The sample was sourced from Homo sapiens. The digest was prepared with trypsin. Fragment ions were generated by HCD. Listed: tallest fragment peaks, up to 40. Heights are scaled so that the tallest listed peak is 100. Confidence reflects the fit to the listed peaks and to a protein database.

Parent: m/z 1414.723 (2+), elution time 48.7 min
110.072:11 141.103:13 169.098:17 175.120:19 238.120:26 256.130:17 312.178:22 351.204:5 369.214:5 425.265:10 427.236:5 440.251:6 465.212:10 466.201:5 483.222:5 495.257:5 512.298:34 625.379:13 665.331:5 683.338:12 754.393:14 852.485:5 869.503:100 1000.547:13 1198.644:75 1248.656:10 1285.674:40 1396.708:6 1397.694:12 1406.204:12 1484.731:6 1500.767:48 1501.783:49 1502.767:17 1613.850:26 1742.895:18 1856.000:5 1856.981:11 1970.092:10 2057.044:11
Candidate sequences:
#1 STGSPASLASNLEISQSPTMPFLSLHR (99%)
PTMs: none; Chemical formula: C122H198N34O41S; Intensity explained: 87%; Observed mass: 2827.431 Da; Order not shown by the fragments: S1-S4, P5-A9, S10-N11, S15-Q16, P18-T19, P21-F22
Fragment ions: 110.072: imm(H), 141.103: int PA-CO, 169.098: int PA, 175.120: y1, 238.120: int SPA-H2O, 256.130: int SPA, 312.178: y2, 369.214: int PASL, 425.265: y3, 440.251: int PASLA, 483.222: b6-H2O, 512.298: y4, 625.379: y5, 683.338: b8-H2O, 852.485: y7-NH3, 869.503: y7, 1000.547: y8, 1198.644: y10, 1248.656: y23(2+), 1285.674: y11, 1396.708: y12-NH3, 1397.694: b15-H2O, 1406.204: precursor-NH3(2+), 1500.767: y13, 1501.783: y13 M+1, 1613.850: y14, 1742.895: y15, 1856.000: y16, 2057.044: y18